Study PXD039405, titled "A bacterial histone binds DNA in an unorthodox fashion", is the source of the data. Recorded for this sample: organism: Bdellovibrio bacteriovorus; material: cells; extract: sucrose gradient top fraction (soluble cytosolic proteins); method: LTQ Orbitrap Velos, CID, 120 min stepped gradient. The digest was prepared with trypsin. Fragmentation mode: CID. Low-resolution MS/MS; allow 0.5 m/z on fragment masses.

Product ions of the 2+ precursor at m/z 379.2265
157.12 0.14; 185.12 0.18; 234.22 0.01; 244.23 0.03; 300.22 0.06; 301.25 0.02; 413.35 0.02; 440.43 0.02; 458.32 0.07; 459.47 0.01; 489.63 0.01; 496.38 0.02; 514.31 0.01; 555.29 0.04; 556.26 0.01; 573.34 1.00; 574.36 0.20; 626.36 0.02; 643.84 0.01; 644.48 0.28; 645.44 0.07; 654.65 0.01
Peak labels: 244.23: y2 +PK; 458.32: y4 +LT; 573.34: y5 +D; 644.48: y6 +A; 185.12: b2 +LA; 300.22: b3 +D; 514.31: b5 +LT; 440.43: y4-18; 555.29: y5-18; 626.36: y6-18; 157.12: a2; 459.47: y4 M+1; 574.36: y5 M+1; 645.44: y6 M+1
Likeliest peptide: LADLTPK
Match confidence: confident
PTMs: none
Elemental formula: C34H60N8O11
Calculated mass: 756.4382 Da
Mass error: +0.4 ppm
Matched intensity: 95%
Backbone bonds with an ion: 4 of 6
Observed mass: 756.438 Da